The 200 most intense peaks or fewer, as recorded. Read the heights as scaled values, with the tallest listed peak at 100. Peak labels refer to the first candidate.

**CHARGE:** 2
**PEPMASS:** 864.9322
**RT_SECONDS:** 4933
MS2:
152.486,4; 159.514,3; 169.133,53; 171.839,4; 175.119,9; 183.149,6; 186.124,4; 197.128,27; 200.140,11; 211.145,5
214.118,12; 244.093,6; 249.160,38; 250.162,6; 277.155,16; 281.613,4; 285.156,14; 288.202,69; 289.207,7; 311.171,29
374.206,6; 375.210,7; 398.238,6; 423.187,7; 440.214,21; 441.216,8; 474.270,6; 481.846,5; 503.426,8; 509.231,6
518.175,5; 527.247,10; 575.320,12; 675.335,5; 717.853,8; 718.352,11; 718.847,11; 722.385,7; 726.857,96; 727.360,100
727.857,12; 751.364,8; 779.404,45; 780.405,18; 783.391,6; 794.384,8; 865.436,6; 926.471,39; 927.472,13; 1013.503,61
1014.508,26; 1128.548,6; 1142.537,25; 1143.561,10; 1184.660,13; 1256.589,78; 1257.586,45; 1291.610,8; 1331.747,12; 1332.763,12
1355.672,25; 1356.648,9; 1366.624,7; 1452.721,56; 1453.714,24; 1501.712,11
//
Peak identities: 169.133 -> int. PV-28 | 175.119 -> y1 | 183.149 -> int. LP-28 | 186.124 -> int. VN-28 | 197.128 -> int. PV | 211.145 -> int. LP | 214.118 -> int. VN | 244.093 -> int. NE | 249.160 -> a2 | 250.162 -> a2 13C | 277.155 -> b2 | 288.202 -> y2 | 289.207 -> y2 13C | 311.171 -> int. PVN | 374.206 -> b3 | 440.214 -> int. PVNE | 441.216 -> int. PVNE 13C | 474.270 -> y4 | 527.247 -> int. PVNES | 575.320 -> y5 | 717.853 -> y13-18^2+ | 718.352 -> y13-17^2+ | 718.847 -> y13-17^2+ 13C | 722.385 -> y6 | 726.857 -> y13^2+ | 727.360 -> y13^2+ 13C | 727.857 -> y13^2+ 13C2 | 779.404 -> y7 | 780.405 -> y7 13C | 783.391 -> y14^2+ | 926.471 -> y8 | 927.472 -> y8 13C | 1013.503 -> y9 | 1014.508 -> y9 13C | 1142.537 -> y10 | 1256.589 -> y11 | 1257.586 -> y11 13C | 1355.672 -> y12 | 1452.721 -> y13 | 1453.714 -> y13 13C
ID: YLPVNESFGFTADLR [high]
PTMs: none; Monoisotopic mass: 1727.8519 Da; Cleavages seen: 13 of 14; Protein match: Elongation factor 2 (EEF2, P13639); Termini: one end was not made by the enzyme; Order taken from the database: A12-D13

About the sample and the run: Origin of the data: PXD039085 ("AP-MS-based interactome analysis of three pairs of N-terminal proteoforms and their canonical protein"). The biological material was derived from Homo sapiens. The peptides come from proteins digested with trypsin. Peptides were fragmented with HCD and the spectra were recorded on Q Exactive HF.